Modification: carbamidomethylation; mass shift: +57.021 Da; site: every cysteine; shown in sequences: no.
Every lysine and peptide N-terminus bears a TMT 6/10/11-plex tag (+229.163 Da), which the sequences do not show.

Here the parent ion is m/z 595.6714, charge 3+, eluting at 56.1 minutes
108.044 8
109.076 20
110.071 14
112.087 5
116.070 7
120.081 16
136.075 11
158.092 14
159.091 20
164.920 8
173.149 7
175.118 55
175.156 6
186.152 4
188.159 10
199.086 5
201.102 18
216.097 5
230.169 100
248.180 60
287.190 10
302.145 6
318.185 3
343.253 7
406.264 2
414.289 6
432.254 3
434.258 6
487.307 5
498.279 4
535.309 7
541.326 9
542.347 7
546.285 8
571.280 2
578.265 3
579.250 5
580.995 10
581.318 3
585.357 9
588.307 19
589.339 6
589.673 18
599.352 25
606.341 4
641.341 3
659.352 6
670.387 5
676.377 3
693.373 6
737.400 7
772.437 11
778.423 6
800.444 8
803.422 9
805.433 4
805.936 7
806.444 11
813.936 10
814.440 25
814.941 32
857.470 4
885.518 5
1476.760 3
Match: GFTASFKPTSQR
P(correct): 99%
Competing matches: -
Chemical formula: C75[13C]8H131N19[15N]2O22 | Error: -3.5 ppm | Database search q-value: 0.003 | Observed mass: 1783.992 Da
Interpreted peaks:
108.044 8 n/a
109.076 20 n/a
110.071 14 n/a
112.087 5 R-NH3 immonium
116.070 7 n/a
120.081 16 F immonium
136.075 11 n/a
158.092 14 y1-NH3
159.091 20 n/a
164.920 8 n/a
173.149 7 n/a
175.118 55 y1
175.156 6 n/a
186.152 4 n/a
188.159 10 n/a
199.086 5 n/a
201.102 18 n/a
216.097 5 n/a
230.169 100 whole tag
248.180 60 n/a
287.190 10 b1
302.145 6 n/a
318.185 3 n/a
343.253 7 n/a
406.264 2 a2
414.289 6 n/a
432.254 3 n/a
434.258 6 b2
487.307 5 n/a
498.279 4 n/a
535.309 7 b3
541.326 9 n/a
542.347 7 n/a
546.285 8 n/a
571.280 2 y5-NH3
578.265 3 n/a
579.250 5 n/a
580.995 10 n/a
581.318 3 n/a
585.357 9 n/a
588.307 19 y5
589.339 6 n/a
589.673 18 parent-H2O+++
599.352 25 b7++
606.341 4 b4
641.341 3 n/a
659.352 6 n/a
670.387 5 n/a
676.377 3 y10++
693.373 6 b5
737.400 7 n/a
772.437 11 n/a
778.423 6 n/a
800.444 8 n/a
803.422 9 n/a
805.433 4 n/a
805.936 7 n/a
806.444 11 n/a
813.936 10 n/a
814.440 25 n/a
814.941 32 n/a
857.470 4 n/a
885.518 5 n/a
1476.760 3 n/a

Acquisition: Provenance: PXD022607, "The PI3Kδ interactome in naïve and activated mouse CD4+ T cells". Organism of origin: Mus musculus. Recorded for this sample: material: CD4+ T cell blasts; extract: streptavidin affinity purification; mixed: p110δ-AviTag vs control pull-down, unstimulated vs TCR-stimulated. The proteins underwent trypsin digestion. How were the spectra acquired? On Q Exactive Plus, using HCD.